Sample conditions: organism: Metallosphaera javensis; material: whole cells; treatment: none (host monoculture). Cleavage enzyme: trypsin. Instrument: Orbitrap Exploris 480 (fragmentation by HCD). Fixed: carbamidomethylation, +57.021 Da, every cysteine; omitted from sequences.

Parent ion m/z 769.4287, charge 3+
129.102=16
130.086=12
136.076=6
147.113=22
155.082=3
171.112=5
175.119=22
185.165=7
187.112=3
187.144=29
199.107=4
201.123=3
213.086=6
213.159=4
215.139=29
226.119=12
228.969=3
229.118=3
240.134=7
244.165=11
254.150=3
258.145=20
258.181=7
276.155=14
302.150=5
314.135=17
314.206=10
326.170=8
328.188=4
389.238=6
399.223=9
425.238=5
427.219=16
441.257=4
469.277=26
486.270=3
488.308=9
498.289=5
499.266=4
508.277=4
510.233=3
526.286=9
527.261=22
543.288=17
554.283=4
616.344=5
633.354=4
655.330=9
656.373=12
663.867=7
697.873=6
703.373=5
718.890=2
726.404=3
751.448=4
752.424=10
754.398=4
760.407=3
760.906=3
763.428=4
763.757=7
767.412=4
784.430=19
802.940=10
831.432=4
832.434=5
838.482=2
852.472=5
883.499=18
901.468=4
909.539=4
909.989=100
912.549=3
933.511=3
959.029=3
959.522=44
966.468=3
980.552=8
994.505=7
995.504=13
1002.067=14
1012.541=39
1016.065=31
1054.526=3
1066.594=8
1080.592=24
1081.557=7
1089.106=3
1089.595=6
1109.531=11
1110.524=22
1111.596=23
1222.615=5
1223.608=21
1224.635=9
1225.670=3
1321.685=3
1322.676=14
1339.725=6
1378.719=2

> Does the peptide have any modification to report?
No, none to report.

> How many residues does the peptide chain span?
The peptide has 20 residues.

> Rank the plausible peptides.
LGNRPLLSEEREPLVDVIEK
Confidence: secure, 99%

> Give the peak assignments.
| m/z | ion |
|---|---|
| 129.10 | y1-H2O+ |
| 130.09 | y1-NH3+ |
| 147.11 | y1+ |
| 171.11 | b2+ |
| 258.15 | y2-H2O+ |
| 276.16 | y2+ |
| 314.21 | internal-LLS |
| 328.19 | internal-LVD |
| 389.24 | y3+ |
| 425.24 | internal-PLVD |
| 441.26 | b4+ |
| 488.31 | y4+ |
| 633.35 | b11++ |
| 663.87 | y11++ |
| 697.87 | b12++ |
| 763.43 | precursor-H2O+++ |
| 763.76 | precursor-NH3+++ |
| 802.94 | b14++ |
| 852.47 | b15++ |
| 901.47 | b16-NH3++ |
| 909.99 | b16++ |
| 933.51 | y16++ |
| 959.52 | b17++ |
| 980.55 | b9+ |
| 1016.07 | b18++ |
| 1080.59 | b19++ |

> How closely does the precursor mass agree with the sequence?
Using the theoretical m/z of 769.4287, one obtains an error of 0.0 ppm.

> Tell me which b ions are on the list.
b2, b4, b9, b11, b12, b14, b15, b16, b17, b18 and b19.

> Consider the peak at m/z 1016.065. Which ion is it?
mz=1016.065; ion=b18++; description=the first 18 residues (LGNRPLLSEEREPLVDVI), charge 2+